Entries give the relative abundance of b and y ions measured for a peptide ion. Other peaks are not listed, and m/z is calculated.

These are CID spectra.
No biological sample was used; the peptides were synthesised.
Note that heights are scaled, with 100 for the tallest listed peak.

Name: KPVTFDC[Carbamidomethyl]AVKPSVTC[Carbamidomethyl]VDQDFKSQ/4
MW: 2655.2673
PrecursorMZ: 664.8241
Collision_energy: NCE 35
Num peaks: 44
226.1550 2 b2
234.1084 11 y2
362.2034 16 y3
376.6823 8 y6^2
426.2711 4 b4
434.1958 16 y7^2
460.2207 4 b8^2
477.2551 2 b13^3
483.7300 10 y8^2
509.2718 40 y4
510.9377 24 b14^3
563.7453 4 y9^2
564.2812 8 b15^3
573.8024 13 b10^2
597.3040 23 b16^3
614.2692 5 y10^2
622.3288 1 b11^2
624.2988 51 y5
635.6464 16 b17^3
656.9766 2 y17^3
678.3325 5 b18^3
688.3665 3 b6
707.3194 2 y12^2
715.3790 47 b13^2
716.6749 55 b19^3
752.3574 33 y6
765.9029 57 b14^2
808.3960 58 b21^3
811.0471 3 y21^3
819.8932 1 y14^2
837.4067 83 b22^3
843.3981 8 y22^3
845.9182 100 b15^2
848.3971 5 b7
867.3843 47 y7
869.4274 5 y15^2
895.4524 88 b16^2
919.4342 3 b8
952.9659 29 b17^2
966.4527 6 y8
1016.9952 2 b18^2
1018.5026 13 b9
1074.5087 14 b19^2
1148.0428 31 b20^2

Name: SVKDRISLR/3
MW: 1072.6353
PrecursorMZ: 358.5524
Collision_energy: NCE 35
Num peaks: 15
158.1050 2 b3^2
175.1190 5 y1
187.1077 8 b2
244.6632 1 y4^2
293.6690 3 b5^2
315.2027 2 b3
322.7137 71 y5^2
350.2110 3 b6^2
375.2350 2 y3
380.2272 100 y6^2
430.2296 16 b4
444.2747 85 y7^2
450.2691 2 b8^2
488.3191 5 y4
493.8089 3 y8^2

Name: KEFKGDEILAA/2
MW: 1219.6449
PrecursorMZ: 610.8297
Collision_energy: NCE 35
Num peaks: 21
258.1448 3 b2
274.1761 4 y3
353.1819 2 b6^2
387.2602 5 y4
405.2133 10 b3
408.7267 2 y8^2
474.2453 11 b8^2
516.3028 3 y5
530.7873 76 b9^2
533.3082 9 b4
546.7822 1 y10^2
566.3058 100 b10^2
590.3297 2 b5
688.3512 2 y7
705.3566 9 b6
816.4462 3 y8
834.3992 6 b7
947.4833 23 b8
963.5146 7 y9
1060.5674 15 b9
1092.5571 11 y10

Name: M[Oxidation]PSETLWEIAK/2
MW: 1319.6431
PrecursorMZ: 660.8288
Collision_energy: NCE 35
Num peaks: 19
218.1499 15 y2
245.0954 38 b2
331.2340 23 y3
332.1275 8 b3
460.2766 73 y4
461.1701 27 b4
538.7848 4 y9^2
562.2177 12 b5
646.3559 96 y5
675.3018 8 b6
759.4399 42 y6
860.4876 73 y7
861.3811 42 b7
989.5302 54 y8
990.4237 50 b8
1076.5623 100 y9
1103.5078 15 b9
1173.6150 23 y10
1174.5449 23 b10

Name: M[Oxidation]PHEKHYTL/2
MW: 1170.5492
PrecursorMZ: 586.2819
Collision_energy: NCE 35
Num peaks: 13
233.1496 2 y2
245.0954 3 b2
267.1396 2 y4^2
396.2129 1 y3
464.2378 100 y7^2
470.2107 8 b7^2
520.7346 11 b8^2
533.2719 4 y4
639.2919 2 b5
661.3668 2 y5
790.4094 2 y6
927.4683 7 y7
939.4141 2 b7

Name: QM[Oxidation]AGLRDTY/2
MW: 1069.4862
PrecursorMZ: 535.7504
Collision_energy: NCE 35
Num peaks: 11
182.0812 26 y1
276.1013 9 b2
283.1288 9 y2
398.1558 17 y3
445.2134 26 b8^2
471.7211 30 y8^2
554.2569 100 y4
667.3409 13 y5
724.3624 30 y6
795.3995 43 y7
889.4196 4 b8

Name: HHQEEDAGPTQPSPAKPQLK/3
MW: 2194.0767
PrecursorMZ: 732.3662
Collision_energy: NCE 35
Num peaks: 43
275.1251 16 b2
388.2554 2 y3
391.2502 11 y7^2
403.1837 1 b3
424.1701 3 b7^2
434.7662 2 y8^2
452.6808 3 b8^2
483.2926 25 y9^2
485.3082 22 y4
501.2072 4 b9^2
532.2263 4 b4
547.3218 2 y10^2
551.7311 16 b10^2
597.8457 6 y11^2
613.4032 3 y5
615.7603 22 b11^2
646.3721 12 y12^2
661.2689 6 b5
664.2867 3 b12^2
674.8828 12 y13^2
684.4403 3 y6
707.8027 3 b13^2
710.4014 34 y14^2
767.9149 5 y15^2
776.2958 19 b6
781.4930 26 y7
791.8477 3 b15^2
832.4361 4 y16^2
847.3329 21 b7
855.8951 4 b16^2
868.5251 8 y8
896.9574 12 y17^2
904.3544 31 b8
960.9867 36 y18^2
965.5778 100 y9
968.4508 5 b18^2
1024.9929 6 b19^2
1029.5161 7 y19^2
1093.6365 14 y10
1102.4548 5 b10
1194.6841 2 y11
1230.5134 17 b11
1414.5981 1 b13

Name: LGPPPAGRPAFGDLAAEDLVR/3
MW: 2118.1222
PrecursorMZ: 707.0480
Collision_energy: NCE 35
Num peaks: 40
274.1874 8 y2
373.7190 1 b8^2
387.2714 9 y3
422.2454 3 b9^2
443.7533 3 y8^2
457.7640 13 b10^2
501.2667 1 y9^2
502.2984 25 y4
529.7775 2 y10^2
531.2982 43 b11^2
533.3082 2 b6
559.8089 10 b12^2
590.3297 1 b7
603.3117 11 y11^2
617.3224 27 b13^2
631.3409 32 y5
638.8303 1 y12^2
673.8644 100 b14^2
687.3566 14 y13^2
702.3781 27 y6
744.9016 61 b16^2
746.4308 18 b8
773.4152 49 y7
809.4229 42 b17^2
829.4365 1 y16^2
866.9363 13 b18^2
877.9628 1 y17^2
886.4993 9 y8
914.5207 12 b10
923.4783 48 b19^2
926.4892 2 y18^2
973.0125 59 b20^2
975.0156 1 y19^2
1001.5262 7 y9
1003.5264 1 y20^2
1058.5476 22 y10
1061.5891 2 b11
1118.6106 1 b12
1205.6161 5 y11
1233.6375 2 b13

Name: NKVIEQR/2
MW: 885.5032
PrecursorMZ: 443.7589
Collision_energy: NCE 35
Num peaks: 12
175.1190 4 y1
243.1452 34 b2
303.1775 35 y2
322.6899 2 y5^2
342.2136 41 b3
386.7374 16 y6^2
432.2201 16 y3
455.2976 6 b4
545.3042 86 y4
584.3402 21 b5
644.3726 100 y5
712.3988 2 b6

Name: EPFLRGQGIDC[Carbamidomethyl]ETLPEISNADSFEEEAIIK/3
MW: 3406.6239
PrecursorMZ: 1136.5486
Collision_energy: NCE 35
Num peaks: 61
373.2809 4 y3
374.1711 2 b3
443.2325 1 b8^2
444.3181 4 y4
533.2768 1 y9^2
557.2880 2 b10^2
573.3607 3 y5
626.3088 3 y11^2
637.3033 2 b11^2
643.3562 3 b5
683.3303 3 y12^2
700.3777 1 b6
702.4033 5 y6
726.8463 2 y13^2
752.3484 7 b13^2
783.3883 3 y14^2
808.8905 30 b14^2
828.4363 8 b7
831.4458 10 y7
847.9096 1 y15^2
857.4169 2 b15^2
885.4577 3 b8
896.4360 100 y16^2
921.9382 4 b16^2
952.9780 7 y17^2
978.5142 24 y8
998.5418 8 b9
1003.5018 7 y18^2
1021.9962 7 b18^2
1065.5463 19 y9
1068.0232 8 y19^2
1079.0177 8 b19^2
1113.5687 19 b10
1114.5363 19 b20^2
1148.0385 1 y20^2
1172.0497 2 b21^2
1180.5732 28 y10
1215.5657 3 b22^2
1251.6104 15 y11
1273.5994 5 b11
1289.1000 2 b23^2
1290.6047 4 y23^2
1353.6212 3 b24^2
1354.6340 5 y24^2
1365.6532 19 y12
1383.1448 4 y25^2
1402.6420 6 b12
1418.1426 2 b25^2
1452.6853 45 y13
1461.1953 2 y26^2
1482.6638 5 b26^2
1503.6897 5 b13
1518.1824 3 b27^2
1565.7693 13 y14
1574.7244 6 b28^2
1591.2715 1 y28^2
1616.7737 26 b14
1631.2665 3 b29^2
1694.8119 3 y15
1791.8647 50 y16
1842.8690 2 b16

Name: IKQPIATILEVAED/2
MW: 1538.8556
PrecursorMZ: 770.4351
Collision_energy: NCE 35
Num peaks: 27
242.1863 6 b2
263.0874 9 y2
334.1245 20 y3
370.2449 21 b3
433.1929 19 y4
467.2976 6 b4
554.3422 11 b10^2
562.2355 22 y5
580.3817 27 b5
603.8765 16 b11^2
639.3950 32 b12^2
651.4188 38 b6
675.3196 44 y6
703.9163 77 b13^2
713.8930 9 y13^2
752.4665 44 b7
788.4036 12 y7
865.5505 49 b8
889.4513 26 y8
960.4884 27 y9
978.6346 46 b9
1073.5725 1 y10
1107.6772 50 b10
1170.6252 34 y11
1206.7456 100 b11
1277.7827 54 b12
1298.6838 25 y12

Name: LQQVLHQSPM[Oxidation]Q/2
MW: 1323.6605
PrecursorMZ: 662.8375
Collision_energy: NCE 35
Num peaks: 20
242.1499 8 b2
294.1118 6 y2
370.2085 6 b3
391.1646 67 y3
469.2769 6 b4
478.1966 9 y4
516.2853 5 b9^2
542.2662 7 y9^2
582.3610 9 b5
589.8030 70 b10^2
606.2552 10 y5
719.4199 8 b6
743.3141 20 y6
847.4785 14 b7
856.3982 15 y7
934.5105 100 b8
955.4666 12 y8
1031.5632 6 b9
1083.5251 17 y9
1178.5986 23 b10